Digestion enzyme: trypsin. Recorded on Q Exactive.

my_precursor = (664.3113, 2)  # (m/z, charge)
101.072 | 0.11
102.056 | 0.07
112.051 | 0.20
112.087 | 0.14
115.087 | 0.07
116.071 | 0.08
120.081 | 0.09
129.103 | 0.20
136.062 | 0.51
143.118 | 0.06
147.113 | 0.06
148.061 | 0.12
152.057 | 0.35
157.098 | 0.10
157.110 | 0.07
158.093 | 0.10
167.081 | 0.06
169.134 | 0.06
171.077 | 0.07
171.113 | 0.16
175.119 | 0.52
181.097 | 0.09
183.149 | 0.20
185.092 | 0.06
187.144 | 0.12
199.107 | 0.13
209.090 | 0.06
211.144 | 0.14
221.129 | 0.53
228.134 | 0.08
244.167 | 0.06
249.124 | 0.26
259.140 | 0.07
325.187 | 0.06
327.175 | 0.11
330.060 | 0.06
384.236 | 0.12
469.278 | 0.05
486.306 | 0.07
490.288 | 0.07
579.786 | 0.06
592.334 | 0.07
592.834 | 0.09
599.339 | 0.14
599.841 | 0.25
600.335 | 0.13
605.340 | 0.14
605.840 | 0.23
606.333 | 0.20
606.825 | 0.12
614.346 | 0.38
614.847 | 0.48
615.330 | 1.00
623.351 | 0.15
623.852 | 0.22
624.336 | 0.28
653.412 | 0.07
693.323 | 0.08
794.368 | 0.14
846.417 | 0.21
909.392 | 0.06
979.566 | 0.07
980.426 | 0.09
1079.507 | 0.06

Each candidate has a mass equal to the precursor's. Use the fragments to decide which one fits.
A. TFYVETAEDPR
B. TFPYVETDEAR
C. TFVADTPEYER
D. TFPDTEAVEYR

Chosen: C (TFVADTPEYER). Matched b and y ions by option: 3 for A, 3 for B, 7 for C and 3 for D.

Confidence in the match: 99%
Ion assignments:
m/z 175.119: y1
m/z 693.323: y5
m/z 794.368: y6
m/z 909.392: y7
m/z 980.426: y8
m/z 1079.507: y9
m/z 249.124: b2
m/z 157.110: y1-18
m/z 158.093: y1-17
m/z 221.129: a2
m/z 102.056: E immonium
m/z 112.087: R-17 immonium
m/z 120.081: F immonium